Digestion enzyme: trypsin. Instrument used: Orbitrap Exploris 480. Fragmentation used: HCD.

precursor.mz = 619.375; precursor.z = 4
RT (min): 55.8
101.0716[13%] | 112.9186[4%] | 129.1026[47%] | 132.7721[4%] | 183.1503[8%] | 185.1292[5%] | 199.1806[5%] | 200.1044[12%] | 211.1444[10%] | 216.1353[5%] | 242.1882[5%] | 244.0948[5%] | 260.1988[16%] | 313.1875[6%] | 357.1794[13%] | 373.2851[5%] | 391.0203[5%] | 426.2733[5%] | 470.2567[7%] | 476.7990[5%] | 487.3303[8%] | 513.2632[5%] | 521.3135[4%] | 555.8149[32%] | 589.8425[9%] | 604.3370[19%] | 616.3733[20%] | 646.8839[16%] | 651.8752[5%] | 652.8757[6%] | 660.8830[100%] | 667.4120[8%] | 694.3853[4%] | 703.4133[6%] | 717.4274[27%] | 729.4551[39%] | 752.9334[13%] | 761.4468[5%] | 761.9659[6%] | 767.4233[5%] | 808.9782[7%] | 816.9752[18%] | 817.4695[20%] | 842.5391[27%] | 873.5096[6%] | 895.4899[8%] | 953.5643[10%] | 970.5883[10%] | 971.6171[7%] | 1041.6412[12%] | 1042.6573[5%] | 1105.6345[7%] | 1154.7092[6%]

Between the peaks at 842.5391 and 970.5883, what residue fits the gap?
A difference of 128.0492 is observed; it matches glutamine (Q), residue mass 128.0586.

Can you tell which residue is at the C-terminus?
L/I, leucine or isoleucine.

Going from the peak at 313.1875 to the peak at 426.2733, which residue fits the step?
The step is 113.0858; leucine or isoleucine (L/I) has residue mass 113.0841 and matches it.

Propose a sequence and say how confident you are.
KSPLAGLKEADPLLAQILENLKL (99%)

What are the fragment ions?
y2 (260.20), y3 (373.29), y4 (487.33), y5 (616.37), y6 (729.46), y7 (842.54), y8 (970.59), y9 (1041.64), y9++ (521.31), y10 (1154.71), b2 (216.14), b3 (313.19), b4 (426.27), b7 (667.41), b11++ (555.81), b12++ (604.34), b13++ (660.88), b14++ (717.43), b15++ (752.93), b16++ (816.98), b17++ (873.51), y2-H2O (242.19), y8-NH3 (953.56), y8-H2O++ (476.80), b13-H2O++ (651.88), int. PL-CO (183.15), int. LA (185.13), int. AQ (200.10), int. PL (211.14), int. EN (244.09), int. LEN (357.18), immonium Q (101.07), b16++ iso1 (817.47)